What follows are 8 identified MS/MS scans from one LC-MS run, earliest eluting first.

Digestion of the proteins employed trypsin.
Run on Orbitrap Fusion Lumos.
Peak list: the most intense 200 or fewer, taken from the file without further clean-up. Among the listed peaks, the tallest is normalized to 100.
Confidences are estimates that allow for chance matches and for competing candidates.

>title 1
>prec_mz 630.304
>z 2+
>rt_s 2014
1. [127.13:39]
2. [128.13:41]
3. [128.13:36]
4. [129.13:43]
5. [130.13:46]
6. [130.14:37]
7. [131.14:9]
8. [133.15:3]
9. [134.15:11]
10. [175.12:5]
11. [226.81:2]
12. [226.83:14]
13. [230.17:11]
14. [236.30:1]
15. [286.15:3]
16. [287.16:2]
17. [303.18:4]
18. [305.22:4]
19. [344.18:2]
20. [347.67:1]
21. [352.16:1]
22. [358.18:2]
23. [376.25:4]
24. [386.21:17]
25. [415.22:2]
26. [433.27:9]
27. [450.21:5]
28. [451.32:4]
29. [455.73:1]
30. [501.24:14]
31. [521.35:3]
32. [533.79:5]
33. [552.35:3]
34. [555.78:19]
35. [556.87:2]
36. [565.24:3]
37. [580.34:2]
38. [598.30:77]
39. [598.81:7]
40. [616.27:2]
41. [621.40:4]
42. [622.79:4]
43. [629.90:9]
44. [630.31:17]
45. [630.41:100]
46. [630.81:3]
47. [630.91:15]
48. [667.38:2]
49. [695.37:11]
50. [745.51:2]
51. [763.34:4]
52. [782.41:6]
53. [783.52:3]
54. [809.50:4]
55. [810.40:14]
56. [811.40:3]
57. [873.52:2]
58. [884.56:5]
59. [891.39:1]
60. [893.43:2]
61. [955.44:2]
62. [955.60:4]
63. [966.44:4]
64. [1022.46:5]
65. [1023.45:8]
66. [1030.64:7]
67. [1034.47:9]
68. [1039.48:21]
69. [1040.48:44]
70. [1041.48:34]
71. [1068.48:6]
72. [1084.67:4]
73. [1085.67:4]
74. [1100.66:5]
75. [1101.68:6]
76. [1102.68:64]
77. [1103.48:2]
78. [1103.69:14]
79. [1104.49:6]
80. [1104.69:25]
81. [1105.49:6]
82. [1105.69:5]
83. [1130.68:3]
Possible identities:
  [+304.2071]-QFDDM[+15.9949]QR (90%)
Mods: a TMTpro tag on the N-terminus and oxidation on M5
Elemental formula: C46[13C]7H83N13[15N]2O18S
Calculated monoisotopic mass: 1258.5937 Da
Share of listed intensity explained: 48%
Neutral mass: 1258.593 Da
Explained peaks: [(175.12, "y1"), (303.18, "y2"), (450.21, "y3"), (565.24, "y4"), (433.27, "b1"), (580.34, "b2"), (695.37, "b3"), (810.40, "b4"), (286.15, "y2-NH3"), (386.21, "y3-CH4SO"), (501.24, "y4-CH4SO"), (616.27, "y5-CH4SO"), (763.34, "y6-CH4SO"), (552.35, "a2"), (667.38, "a3"), (782.41, "a4"), (598.30, "p-CH4SO²⁺"), (630.31, "p²⁺"), (305.22, "whole tag"), (127.13, "reporter ion"), (128.13, "reporter ion"), (128.13, "reporter ion"), (129.13, "reporter ion"), (130.13, "reporter ion"), (130.14, "reporter ion"), (131.14, "reporter ion"), (133.15, "reporter ion"), (134.15, "reporter ion"), (598.81, "p-CH4SO²⁺ isotope"), (630.81, "p²⁺ isotope"), (811.40, "b4 isotope")]

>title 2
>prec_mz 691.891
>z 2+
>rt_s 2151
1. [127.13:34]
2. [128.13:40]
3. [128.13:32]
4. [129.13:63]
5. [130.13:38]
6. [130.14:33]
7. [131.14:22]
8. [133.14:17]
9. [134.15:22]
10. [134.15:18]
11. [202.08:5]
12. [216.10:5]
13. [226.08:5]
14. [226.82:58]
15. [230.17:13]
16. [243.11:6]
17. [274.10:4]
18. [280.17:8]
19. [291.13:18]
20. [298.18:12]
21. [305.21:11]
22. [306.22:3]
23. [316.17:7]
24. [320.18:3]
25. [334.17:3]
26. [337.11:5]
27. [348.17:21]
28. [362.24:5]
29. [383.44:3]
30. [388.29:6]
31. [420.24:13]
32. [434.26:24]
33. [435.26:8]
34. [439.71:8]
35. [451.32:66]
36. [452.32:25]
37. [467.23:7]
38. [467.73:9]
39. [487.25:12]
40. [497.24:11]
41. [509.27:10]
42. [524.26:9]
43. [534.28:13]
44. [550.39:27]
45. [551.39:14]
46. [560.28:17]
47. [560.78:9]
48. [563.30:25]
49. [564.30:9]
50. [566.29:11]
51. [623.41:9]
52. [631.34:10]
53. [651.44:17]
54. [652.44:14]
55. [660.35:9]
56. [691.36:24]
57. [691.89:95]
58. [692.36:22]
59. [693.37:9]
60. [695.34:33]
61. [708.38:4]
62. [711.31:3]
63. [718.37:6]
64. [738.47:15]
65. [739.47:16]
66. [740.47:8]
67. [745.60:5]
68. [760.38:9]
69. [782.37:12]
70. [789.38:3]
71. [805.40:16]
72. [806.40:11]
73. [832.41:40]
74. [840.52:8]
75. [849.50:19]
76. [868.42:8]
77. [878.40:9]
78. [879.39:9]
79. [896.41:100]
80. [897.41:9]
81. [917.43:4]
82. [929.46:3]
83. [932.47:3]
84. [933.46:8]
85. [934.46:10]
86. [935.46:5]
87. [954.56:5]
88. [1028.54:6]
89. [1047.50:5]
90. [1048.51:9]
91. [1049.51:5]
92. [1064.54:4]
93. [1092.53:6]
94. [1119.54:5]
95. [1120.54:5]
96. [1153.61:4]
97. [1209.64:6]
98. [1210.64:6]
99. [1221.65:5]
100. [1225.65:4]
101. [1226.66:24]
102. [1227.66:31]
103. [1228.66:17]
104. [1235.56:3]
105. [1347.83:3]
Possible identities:
  [+304.2071]-DNPETAK[+304.2071] (90%)
Mods: a TMTpro tag on the N-terminus and a TMTpro tag on K7
Elemental formula: C47[13C]14H101N11[15N]4O20
Calculated monoisotopic mass: 1381.7698 Da
Share of listed intensity explained: 38%
Neutral mass: 1381.767 Da
Explained peaks: [(451.32, "y1"), (623.41, "y3"), (849.50, "y5"), (420.24, "b1"), (534.28, "b2"), (631.34, "b3"), (760.38, "b4"), (932.47, "b6"), (691.89, "p²⁺"), (305.21, "whole tag"), (127.13, "reporter ion"), (128.13, "reporter ion"), (128.13, "reporter ion"), (129.13, "reporter ion"), (130.13, "reporter ion"), (130.14, "reporter ion"), (131.14, "reporter ion"), (133.14, "reporter ion"), (134.15, "reporter ion"), (134.15, "reporter ion"), (306.22, "whole tag isotope"), (452.32, "y1 isotope")]

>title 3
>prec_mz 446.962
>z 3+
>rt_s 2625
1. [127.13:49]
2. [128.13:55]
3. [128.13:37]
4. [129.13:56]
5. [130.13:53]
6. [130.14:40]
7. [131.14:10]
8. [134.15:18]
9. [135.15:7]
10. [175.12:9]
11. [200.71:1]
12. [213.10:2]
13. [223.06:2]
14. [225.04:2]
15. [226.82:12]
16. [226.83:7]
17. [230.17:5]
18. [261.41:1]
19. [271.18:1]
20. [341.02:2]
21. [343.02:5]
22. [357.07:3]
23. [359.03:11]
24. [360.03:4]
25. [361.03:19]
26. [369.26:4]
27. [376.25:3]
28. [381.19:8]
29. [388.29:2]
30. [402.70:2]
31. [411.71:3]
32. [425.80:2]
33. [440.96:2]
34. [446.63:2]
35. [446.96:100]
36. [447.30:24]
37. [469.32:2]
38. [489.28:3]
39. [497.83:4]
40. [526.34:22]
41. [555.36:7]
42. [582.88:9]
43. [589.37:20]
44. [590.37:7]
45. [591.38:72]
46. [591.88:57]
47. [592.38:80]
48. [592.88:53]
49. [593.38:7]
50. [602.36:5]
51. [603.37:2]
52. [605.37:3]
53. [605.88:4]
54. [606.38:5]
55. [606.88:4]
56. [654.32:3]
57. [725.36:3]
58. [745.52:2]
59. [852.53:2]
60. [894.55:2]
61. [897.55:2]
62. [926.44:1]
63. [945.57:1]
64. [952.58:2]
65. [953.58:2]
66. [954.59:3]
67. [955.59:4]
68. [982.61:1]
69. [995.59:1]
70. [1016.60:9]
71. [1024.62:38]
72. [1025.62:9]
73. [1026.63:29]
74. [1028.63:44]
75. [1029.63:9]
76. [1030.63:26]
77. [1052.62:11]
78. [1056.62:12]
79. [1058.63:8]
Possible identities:
  [+304.2071]-K[+304.2071]LSGGIR (85%)
Mods: a TMTpro tag on the N-terminus and a TMTpro tag on K1
Elemental formula: C47[13C]14H109N13[15N]4O15
Calculated monoisotopic mass: 1337.8640 Da
Share of listed intensity explained: 44%
Neutral mass: 1337.864 Da
Explained peaks: [(175.12, "y1"), (489.28, "y5"), (602.36, "y6"), (369.26, "b1²⁺"), (425.80, "b2²⁺"), (469.32, "b3²⁺"), (497.83, "b4²⁺"), (526.34, "b5²⁺"), (271.18, "y2-NH3"), (440.96, "p-H2O³⁺"), (446.96, "p³⁺"), (127.13, "reporter ion"), (128.13, "reporter ion"), (128.13, "reporter ion"), (129.13, "reporter ion"), (130.13, "reporter ion"), (130.14, "reporter ion"), (131.14, "reporter ion"), (134.15, "reporter ion"), (135.15, "reporter ion"), (447.30, "p³⁺ isotope"), (603.37, "y6 isotope")]

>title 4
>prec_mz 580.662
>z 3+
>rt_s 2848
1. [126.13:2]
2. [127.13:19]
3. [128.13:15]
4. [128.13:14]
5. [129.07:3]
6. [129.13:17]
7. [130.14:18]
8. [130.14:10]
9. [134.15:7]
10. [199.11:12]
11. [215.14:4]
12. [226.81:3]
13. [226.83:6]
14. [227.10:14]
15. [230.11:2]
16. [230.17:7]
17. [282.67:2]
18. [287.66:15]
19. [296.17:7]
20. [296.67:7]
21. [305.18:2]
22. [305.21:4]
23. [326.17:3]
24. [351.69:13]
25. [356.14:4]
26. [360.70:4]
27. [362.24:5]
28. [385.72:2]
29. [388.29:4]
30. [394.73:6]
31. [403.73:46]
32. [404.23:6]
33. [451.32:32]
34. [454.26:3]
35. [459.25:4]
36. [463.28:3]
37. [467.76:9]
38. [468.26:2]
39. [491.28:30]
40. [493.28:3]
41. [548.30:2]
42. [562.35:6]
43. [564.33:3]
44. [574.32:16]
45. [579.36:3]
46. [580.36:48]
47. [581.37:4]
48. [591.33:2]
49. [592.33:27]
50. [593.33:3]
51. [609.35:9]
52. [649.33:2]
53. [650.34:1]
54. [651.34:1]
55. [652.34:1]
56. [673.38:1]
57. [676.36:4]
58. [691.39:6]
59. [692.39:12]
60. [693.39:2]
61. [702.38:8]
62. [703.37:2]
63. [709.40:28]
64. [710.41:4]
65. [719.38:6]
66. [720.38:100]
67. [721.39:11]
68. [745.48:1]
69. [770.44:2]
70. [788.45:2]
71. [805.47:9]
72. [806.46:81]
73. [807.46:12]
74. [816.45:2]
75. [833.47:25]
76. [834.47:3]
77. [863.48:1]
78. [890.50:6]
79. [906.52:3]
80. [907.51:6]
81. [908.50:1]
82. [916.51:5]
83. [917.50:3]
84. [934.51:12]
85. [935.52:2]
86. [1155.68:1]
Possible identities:
  [+304.2071]-GETQLTPEEK[+304.2071] (99%)
Mods: a TMTpro tag on the N-terminus and a TMTpro tag on K10
Elemental formula: C63[13C]14H128N14[15N]4O26
Calculated monoisotopic mass: 1738.9598 Da
Share of listed intensity explained: 77%
Neutral mass: 1738.964 Da
Explained peaks: [(451.32, "y1"), (709.40, "y3"), (806.46, "y4"), (403.73, "y4²⁺"), (907.51, "y5"), (454.26, "y5²⁺"), (362.24, "b1"), (491.28, "b2"), (592.33, "b3"), (720.38, "b4"), (833.47, "b5"), (934.51, "b6"), (562.35, "y2-H2O"), (691.39, "y3-H2O"), (788.45, "y4-H2O"), (394.73, "y4-H2O²⁺"), (574.32, "b3-H2O"), (702.38, "b4-H2O"), (816.45, "b5-NH3"), (916.51, "b6-H2O"), (463.28, "a2"), (564.33, "a3"), (692.39, "a4"), (805.47, "a5"), (906.52, "a6"), (199.11, "TP internal"), (215.14, "LT internal"), (227.10, "PE internal"), (230.11, "TQ internal"), (356.14, "PEE internal"), (305.21, "whole tag"), (126.13, "reporter ion"), (127.13, "reporter ion"), (128.13, "reporter ion"), (128.13, "reporter ion"), (129.13, "reporter ion"), (130.14, "reporter ion"), (130.14, "reporter ion"), (134.15, "reporter ion"), (404.23, "y4²⁺ isotope"), (593.33, "b3 isotope"), (693.39, "a4 isotope"), (703.37, "b4-H2O isotope"), (710.41, "y3 isotope"), (721.39, "b4 isotope"), (807.46, "y4 isotope"), (834.47, "b5 isotope"), (908.50, "y5 isotope"), (935.52, "b6 isotope")]

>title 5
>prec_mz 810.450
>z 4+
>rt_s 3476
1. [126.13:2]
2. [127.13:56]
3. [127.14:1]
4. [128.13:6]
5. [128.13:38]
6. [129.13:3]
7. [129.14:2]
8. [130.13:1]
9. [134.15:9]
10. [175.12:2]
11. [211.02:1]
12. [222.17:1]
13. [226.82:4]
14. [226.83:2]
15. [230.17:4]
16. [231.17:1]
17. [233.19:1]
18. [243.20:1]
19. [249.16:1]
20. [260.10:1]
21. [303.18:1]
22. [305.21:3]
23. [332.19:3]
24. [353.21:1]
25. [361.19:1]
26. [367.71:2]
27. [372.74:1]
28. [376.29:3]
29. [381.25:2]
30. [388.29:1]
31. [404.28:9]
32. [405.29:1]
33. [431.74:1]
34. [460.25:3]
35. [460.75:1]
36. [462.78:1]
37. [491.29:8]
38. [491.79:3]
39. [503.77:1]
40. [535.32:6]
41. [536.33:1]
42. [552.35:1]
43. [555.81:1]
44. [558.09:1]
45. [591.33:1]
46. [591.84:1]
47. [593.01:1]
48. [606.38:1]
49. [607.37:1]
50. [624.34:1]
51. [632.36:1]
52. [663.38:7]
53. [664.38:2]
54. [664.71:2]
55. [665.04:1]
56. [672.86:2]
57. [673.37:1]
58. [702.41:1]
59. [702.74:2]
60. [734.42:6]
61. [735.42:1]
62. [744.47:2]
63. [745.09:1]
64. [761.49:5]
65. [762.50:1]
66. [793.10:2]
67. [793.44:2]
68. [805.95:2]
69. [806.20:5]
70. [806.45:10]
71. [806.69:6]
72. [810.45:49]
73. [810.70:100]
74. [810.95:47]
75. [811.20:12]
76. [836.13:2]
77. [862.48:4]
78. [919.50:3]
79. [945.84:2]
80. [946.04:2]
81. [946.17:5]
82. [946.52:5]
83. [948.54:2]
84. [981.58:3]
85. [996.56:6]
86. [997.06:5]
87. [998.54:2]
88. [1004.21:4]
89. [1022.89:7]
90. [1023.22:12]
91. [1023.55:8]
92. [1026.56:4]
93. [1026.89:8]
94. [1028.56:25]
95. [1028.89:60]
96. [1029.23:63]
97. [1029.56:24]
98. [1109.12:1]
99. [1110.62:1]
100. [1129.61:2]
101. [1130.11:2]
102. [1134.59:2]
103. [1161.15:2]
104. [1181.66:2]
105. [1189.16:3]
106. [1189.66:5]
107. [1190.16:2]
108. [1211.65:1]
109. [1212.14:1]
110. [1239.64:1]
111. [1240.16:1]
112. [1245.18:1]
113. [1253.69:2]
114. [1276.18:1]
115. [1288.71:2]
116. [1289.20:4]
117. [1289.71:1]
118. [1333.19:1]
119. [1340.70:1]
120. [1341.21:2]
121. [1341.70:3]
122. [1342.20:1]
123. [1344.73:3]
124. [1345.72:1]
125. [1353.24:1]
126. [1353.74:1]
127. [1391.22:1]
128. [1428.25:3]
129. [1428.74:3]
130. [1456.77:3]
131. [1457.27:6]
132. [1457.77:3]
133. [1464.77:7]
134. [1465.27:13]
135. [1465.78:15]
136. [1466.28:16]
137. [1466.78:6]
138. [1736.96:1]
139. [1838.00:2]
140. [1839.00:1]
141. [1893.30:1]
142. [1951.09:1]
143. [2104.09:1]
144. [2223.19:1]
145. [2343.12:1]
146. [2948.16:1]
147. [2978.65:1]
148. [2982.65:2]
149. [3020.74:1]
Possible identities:
  [+304.2071]-VMQAQGSQLTNK[+304.2071]YAEGYPGK[+304.2071]R (99%)
Mods: a TMTpro tag on the N-terminus, a TMTpro tag on K12 and a TMTpro tag on K20
Elemental formula: C124[13C]21H235N33[15N]6O41S
Calculated monoisotopic mass: 3237.7750 Da
Share of listed intensity explained: 57%
Neutral mass: 3237.771 Da
Explained peaks: [(175.12, "y1"), (761.49, "y4"), (381.25, "y4²⁺"), (462.78, "y5²⁺"), (981.58, "y6"), (491.29, "y6²⁺"), (1110.62, "y7"), (555.81, "y7²⁺"), (1181.66, "y8"), (591.33, "y8²⁺"), (1344.73, "y9"), (672.86, "y9²⁺"), (593.01, "y10³⁺"), (946.04, "y11²⁺"), (996.56, "y12²⁺"), (702.41, "y13³⁺"), (745.09, "y14³⁺"), (1189.16, "y16²⁺"), (793.10, "y16³⁺"), (1288.71, "y18²⁺"), (945.84, "y20³⁺"), (404.28, "b1"), (535.32, "b2"), (663.38, "b3"), (734.42, "b4"), (862.48, "b5"), (919.50, "b6"), (1134.59, "b8"), (1129.61, "b15²⁺"), (1239.64, "b17²⁺"), (744.47, "y4-NH3"), (372.74, "y4-NH3²⁺"), (376.29, "a1"), (805.95, "p-H2O⁴⁺"), (806.20, "p-NH3⁴⁺"), (810.45, "p⁴⁺"), (305.21, "whole tag"), (126.13, "reporter ion"), (127.13, "reporter ion"), (127.14, "reporter ion"), (128.13, "reporter ion"), (128.13, "reporter ion"), (129.13, "reporter ion"), (129.14, "reporter ion"), (130.13, "reporter ion"), (134.15, "reporter ion"), (405.29, "b1 isotope"), (491.79, "y6²⁺ isotope"), (536.33, "b2 isotope"), (591.84, "y8²⁺ isotope"), (664.38, "b3 isotope"), (673.37, "y9²⁺ isotope"), (702.74, "y13³⁺ isotope"), (735.42, "b4 isotope"), (762.50, "y4 isotope"), (793.44, "y16³⁺ isotope"), (806.45, "p-NH3⁴⁺ isotope"), (806.69, "p-NH3⁴⁺ 2nd isotope"), (810.70, "p⁴⁺ isotope"), (810.95, "p⁴⁺ 2nd isotope"), (811.20, "p⁴⁺ 3rd isotope"), (946.17, "y20³⁺ isotope"), (997.06, "y12²⁺ isotope"), (1130.11, "b15²⁺ isotope"), (1189.66, "y16²⁺ isotope"), (1190.16, "y16²⁺ 2nd isotope"), (1289.20, "y18²⁺ isotope"), (1289.71, "y18²⁺ 2nd isotope"), (1345.72, "y9 isotope")]

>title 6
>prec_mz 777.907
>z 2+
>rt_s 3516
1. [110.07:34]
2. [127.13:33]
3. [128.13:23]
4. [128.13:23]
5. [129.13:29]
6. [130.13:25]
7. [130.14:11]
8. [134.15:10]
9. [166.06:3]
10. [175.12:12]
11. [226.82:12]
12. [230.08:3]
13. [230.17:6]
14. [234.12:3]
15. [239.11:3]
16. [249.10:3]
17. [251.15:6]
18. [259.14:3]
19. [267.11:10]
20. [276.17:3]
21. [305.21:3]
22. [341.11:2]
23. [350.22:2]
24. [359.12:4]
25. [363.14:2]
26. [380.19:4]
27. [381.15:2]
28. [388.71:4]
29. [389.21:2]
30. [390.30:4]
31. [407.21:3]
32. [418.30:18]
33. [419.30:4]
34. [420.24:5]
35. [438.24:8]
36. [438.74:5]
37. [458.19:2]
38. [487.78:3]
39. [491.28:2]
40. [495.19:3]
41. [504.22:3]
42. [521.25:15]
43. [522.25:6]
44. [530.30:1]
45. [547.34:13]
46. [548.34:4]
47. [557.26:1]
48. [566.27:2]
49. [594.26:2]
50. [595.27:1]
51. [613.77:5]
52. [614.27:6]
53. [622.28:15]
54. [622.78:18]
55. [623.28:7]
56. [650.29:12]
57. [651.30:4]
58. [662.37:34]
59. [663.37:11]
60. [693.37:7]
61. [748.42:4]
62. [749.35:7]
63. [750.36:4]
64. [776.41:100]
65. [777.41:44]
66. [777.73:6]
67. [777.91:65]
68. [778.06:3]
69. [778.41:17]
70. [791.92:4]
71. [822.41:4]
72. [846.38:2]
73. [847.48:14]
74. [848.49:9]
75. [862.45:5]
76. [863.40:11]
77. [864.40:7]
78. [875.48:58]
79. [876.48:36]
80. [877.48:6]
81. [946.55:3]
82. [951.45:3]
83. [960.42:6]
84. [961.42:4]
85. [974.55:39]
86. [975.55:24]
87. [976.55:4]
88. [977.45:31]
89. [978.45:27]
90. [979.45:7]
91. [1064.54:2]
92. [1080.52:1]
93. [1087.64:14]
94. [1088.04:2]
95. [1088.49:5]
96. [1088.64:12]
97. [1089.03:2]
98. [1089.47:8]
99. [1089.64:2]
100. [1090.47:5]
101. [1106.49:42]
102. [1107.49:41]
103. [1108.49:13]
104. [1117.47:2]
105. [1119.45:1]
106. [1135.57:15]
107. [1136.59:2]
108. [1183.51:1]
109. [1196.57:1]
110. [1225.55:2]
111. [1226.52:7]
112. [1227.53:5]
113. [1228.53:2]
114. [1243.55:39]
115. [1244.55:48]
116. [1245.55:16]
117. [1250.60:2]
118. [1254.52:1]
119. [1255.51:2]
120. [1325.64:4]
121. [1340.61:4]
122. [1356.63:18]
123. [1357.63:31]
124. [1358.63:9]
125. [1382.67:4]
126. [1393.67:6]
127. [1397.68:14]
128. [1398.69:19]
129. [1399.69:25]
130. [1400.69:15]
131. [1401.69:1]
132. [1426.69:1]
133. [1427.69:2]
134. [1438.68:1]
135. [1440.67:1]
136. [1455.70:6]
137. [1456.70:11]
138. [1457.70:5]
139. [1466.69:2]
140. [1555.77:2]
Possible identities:
  [+304.2071]-DAIEEYGNAIR (90%)
Mods: a TMTpro tag on the N-terminus
Elemental formula: C61[13C]7H108N16[15N]2O23
Calculated monoisotopic mass: 1553.8010 Da
Share of listed intensity explained: 19%
Neutral mass: 1553.799 Da
Explained peaks: [(175.12, "y1"), (530.30, "y5"), (693.37, "y6"), (822.41, "y7"), (951.45, "y8"), (1064.54, "y9"), (1135.57, "y10"), (420.24, "b1"), (491.28, "b2"), (862.45, "b5"), (1196.57, "b8"), (777.91, "p²⁺"), (305.21, "whole tag"), (127.13, "reporter ion"), (128.13, "reporter ion"), (128.13, "reporter ion"), (129.13, "reporter ion"), (130.13, "reporter ion"), (130.14, "reporter ion"), (134.15, "reporter ion"), (778.41, "p²⁺ isotope")]
Looks chimeric with: [+304.2071]-IEDNVVIHENNVENMTR [z=3] - y2 276.17, y3 407.21, y4 521.25, b2 547.34, y5 650.29, b3 662.37, y6 749.35, b4 776.41, y7 863.40, b5 875.48, b6 974.55, y8 977.45, y9 1106.49, y10 1243.55, y11 1356.63, y12 1455.70

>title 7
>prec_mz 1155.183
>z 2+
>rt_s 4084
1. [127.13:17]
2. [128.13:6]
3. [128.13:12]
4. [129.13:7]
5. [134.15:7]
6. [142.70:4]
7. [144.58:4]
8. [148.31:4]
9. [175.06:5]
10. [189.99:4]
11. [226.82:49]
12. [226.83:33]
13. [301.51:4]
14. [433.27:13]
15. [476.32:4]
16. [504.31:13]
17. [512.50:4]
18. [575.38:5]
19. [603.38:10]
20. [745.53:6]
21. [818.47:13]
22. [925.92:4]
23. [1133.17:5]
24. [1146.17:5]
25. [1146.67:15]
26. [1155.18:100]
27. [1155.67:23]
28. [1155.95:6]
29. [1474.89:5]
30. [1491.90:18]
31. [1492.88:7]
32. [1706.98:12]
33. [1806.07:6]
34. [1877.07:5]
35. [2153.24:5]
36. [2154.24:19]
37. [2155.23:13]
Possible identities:
  [+304.2071]-QAVTNPQNTLFAIK[+304.2071]R (90%)
Mods: a TMTpro tag on the N-terminus and a TMTpro tag on K14
Elemental formula: C91[13C]14H175N25[15N]4O28
Calculated monoisotopic mass: 2308.3512 Da
Share of listed intensity explained: 63%
Neutral mass: 2308.351 Da
Explained peaks: [(1491.90, "y10"), (1706.98, "y12"), (1806.07, "y13"), (1877.07, "y14"), (433.27, "b1"), (504.31, "b2"), (603.38, "b3"), (818.47, "b5"), (1474.89, "y10-NH3"), (476.32, "a2"), (575.38, "a3"), (1146.17, "p-H2O²⁺"), (1146.67, "p-NH3²⁺"), (1155.18, "p²⁺"), (127.13, "reporter ion"), (128.13, "reporter ion"), (128.13, "reporter ion"), (129.13, "reporter ion"), (134.15, "reporter ion"), (1155.67, "p²⁺ isotope")]

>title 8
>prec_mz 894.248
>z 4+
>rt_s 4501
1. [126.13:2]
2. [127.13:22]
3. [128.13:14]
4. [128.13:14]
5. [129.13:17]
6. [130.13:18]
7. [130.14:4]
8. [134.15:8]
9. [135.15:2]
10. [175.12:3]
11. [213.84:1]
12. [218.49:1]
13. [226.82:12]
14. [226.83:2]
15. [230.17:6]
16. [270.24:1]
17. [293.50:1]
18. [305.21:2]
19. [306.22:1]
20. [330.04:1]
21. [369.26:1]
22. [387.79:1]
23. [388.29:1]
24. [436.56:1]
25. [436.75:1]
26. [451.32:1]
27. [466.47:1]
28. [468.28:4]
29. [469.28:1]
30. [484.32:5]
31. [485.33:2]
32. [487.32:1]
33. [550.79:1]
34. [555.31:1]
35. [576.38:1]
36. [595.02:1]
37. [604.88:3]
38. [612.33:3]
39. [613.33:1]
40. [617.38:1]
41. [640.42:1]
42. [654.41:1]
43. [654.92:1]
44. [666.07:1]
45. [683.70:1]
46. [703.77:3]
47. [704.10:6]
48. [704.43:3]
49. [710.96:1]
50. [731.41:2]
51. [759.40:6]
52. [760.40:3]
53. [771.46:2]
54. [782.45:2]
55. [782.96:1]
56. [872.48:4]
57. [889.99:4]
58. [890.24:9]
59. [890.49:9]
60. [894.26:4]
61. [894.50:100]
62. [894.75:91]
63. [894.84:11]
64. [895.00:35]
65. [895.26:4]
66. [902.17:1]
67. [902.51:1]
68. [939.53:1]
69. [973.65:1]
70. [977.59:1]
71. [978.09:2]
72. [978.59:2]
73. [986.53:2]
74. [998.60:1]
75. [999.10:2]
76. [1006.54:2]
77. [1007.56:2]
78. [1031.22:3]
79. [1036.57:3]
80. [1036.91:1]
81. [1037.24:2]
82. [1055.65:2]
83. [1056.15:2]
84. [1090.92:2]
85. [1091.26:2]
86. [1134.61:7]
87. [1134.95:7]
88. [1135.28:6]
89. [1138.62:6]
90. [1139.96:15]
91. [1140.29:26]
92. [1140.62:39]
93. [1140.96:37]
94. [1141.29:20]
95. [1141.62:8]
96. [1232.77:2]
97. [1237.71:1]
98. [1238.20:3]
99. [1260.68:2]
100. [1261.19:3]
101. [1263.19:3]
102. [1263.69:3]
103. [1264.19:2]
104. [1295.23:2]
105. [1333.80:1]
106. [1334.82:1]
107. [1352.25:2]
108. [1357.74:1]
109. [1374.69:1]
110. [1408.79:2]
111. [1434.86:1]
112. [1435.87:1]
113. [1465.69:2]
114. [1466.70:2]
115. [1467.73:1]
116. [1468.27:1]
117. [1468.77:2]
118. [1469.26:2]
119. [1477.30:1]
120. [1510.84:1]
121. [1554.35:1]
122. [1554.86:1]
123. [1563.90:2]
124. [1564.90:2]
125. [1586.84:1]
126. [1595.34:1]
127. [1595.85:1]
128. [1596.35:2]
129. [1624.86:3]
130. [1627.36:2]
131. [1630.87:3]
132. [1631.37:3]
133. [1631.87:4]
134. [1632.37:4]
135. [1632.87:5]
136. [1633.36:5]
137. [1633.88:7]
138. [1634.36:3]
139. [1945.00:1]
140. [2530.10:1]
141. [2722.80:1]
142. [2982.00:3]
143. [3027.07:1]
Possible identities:
  [+304.2071]-YSGFLNNYSDLK[+304.2071]ETTSATGK[+304.2071]PVLR (99%)
Mods: a TMTpro tag on the N-terminus, a TMTpro tag on K12 and a TMTpro tag on K20
Elemental formula: C142[13C]21H260N34[15N]6O48
Calculated monoisotopic mass: 3572.9660 Da
Share of listed intensity explained: 26%
Neutral mass: 3572.963 Da
Explained peaks: [(175.12, "y1"), (484.32, "y4"), (973.65, "y6"), (487.32, "y6²⁺"), (1232.77, "y9"), (1333.80, "y10"), (1434.86, "y11"), (1563.90, "y12"), (782.45, "y12²⁺"), (998.60, "y13²⁺"), (666.07, "y13³⁺"), (703.77, "y14³⁺"), (1237.71, "y17²⁺"), (468.28, "b1"), (555.31, "b2"), (612.33, "b3"), (759.40, "b4"), (872.48, "b5"), (986.53, "b6"), (1465.69, "b10"), (369.26, "y3-H2O"), (731.41, "a4"), (889.99, "p-NH3⁴⁺"), (305.21, "whole tag"), (126.13, "reporter ion"), (127.13, "reporter ion"), (128.13, "reporter ion"), (128.13, "reporter ion"), (129.13, "reporter ion"), (130.13, "reporter ion"), (130.14, "reporter ion"), (134.15, "reporter ion"), (135.15, "reporter ion"), (306.22, "whole tag isotope"), (469.28, "b1 isotope"), (485.33, "y4 isotope"), (613.33, "b3 isotope"), (704.10, "y14³⁺ isotope"), (704.43, "y14³⁺ 2nd isotope"), (760.40, "b4 isotope"), (782.96, "y12²⁺ isotope"), (890.24, "p-NH3⁴⁺ isotope"), (890.49, "p-NH3⁴⁺ 2nd isotope"), (999.10, "y13²⁺ isotope"), (1334.82, "y10 isotope"), (1435.87, "y11 isotope"), (1466.70, "b10 isotope"), (1564.90, "y12 isotope")]